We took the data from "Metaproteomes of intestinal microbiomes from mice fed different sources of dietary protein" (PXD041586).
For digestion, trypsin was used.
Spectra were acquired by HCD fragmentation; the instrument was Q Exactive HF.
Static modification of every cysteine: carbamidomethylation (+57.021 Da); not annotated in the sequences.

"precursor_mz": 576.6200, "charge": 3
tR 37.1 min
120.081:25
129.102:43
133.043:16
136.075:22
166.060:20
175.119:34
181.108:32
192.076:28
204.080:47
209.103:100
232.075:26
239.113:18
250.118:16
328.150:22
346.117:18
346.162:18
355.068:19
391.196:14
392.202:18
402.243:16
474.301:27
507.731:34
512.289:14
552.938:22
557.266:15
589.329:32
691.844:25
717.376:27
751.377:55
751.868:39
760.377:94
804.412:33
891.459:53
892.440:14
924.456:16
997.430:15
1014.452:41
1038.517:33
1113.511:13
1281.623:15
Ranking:
#1 AHHTDKFSSQDSIVR (0.99)
Molecular formula: C73H114N24O25 | Precursor mass error: -0.3 ppm | Cleavages seen: 11 of 14 | Protein match: Protein-glutamine gamma-glutamyltransferase E (Tgm3, Q08189) | Precursor neutral mass: 1726.838 Da | Order taken from the database: D5-K6, S12-V14
Matched peaks: 120.081 = immonium F; 175.119 = y(1); 181.108 = a(2); 209.103 = b(2); 239.113 = internal HT; 328.150 = b(3)-H2O; 346.162 = b(3); 391.196 = internal DKF; 474.301 = y(4); 552.938 = y(14)(3+); 589.329 = y(5); 691.844 = y(12)(2+); 717.376 = y(6); 751.377 = y(13)-H2O(2+); 751.868 = y(13)-NH3(2+); 760.377 = y(13)(2+); 804.412 = y(7); 891.459 = y(8); 1038.517 = y(9); 1281.623 = y(11)